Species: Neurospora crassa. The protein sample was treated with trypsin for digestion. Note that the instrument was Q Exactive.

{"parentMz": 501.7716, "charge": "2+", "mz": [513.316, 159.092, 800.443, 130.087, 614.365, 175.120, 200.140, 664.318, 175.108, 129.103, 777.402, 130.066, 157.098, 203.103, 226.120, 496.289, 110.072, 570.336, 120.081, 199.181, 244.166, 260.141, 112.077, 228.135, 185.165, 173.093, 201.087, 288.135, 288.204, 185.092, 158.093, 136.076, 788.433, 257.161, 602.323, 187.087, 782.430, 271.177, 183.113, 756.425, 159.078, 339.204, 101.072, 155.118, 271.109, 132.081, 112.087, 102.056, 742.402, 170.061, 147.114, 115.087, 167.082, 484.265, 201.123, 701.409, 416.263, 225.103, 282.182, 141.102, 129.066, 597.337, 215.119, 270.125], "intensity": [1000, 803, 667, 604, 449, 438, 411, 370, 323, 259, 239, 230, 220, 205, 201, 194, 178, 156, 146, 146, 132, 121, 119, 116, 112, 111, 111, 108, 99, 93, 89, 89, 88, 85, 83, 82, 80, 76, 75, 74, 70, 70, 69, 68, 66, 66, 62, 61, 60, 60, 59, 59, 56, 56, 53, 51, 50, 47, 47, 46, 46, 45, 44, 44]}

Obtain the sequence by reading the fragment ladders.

Precursor m/z 501.7716 at 2+ works out to 1001.529 Da neutral mass.

Series: y; read from: C-terminus; start: water plus a proton (19.018):
y1 175.120: +156.102 = R
y2 288.204: +113.084 = L/I
y3 416.263: +128.059 = Q
y4 513.316: +97.053 = P
y5 614.365: +101.049 = T
y6 800.443: +186.078 = W
MH+ - last y ion: 202.09 = maybe A + M, or T + T; order not shown

Combined: [gap 202.09]WTPQLR. These steps give only the mass of each gap. Read L as L or I.

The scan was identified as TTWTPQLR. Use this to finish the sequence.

202.09 = TT (calculated 202.095)
Total: 1001.529 Da calculated, 1001.529 Da from the precursor.

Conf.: almost certain
Fragment matches: 175.120 = y1 | 288.204 = y2 | 416.263 = y3 | 513.316 = y4 | 257.161 = y4++ | 614.365 = y5 | 800.443 = y6 | 203.103 = b2 | 158.093 = y1-NH3 | 271.177 = y2-NH3 | 496.289 = y4-NH3 | 597.337 = y5-NH3 | 782.430 = y6-H2O | 185.092 = b2-H2O | 175.108 = a2 | 226.120 = int PQ | 260.141 = int TW-CO | 270.125 = int TW-H2O | 288.135 = int TW | 339.204 = int PQL | 101.072 = Imm-Q | 112.087 = Imm-R-NH3 | 159.092 = Imm-W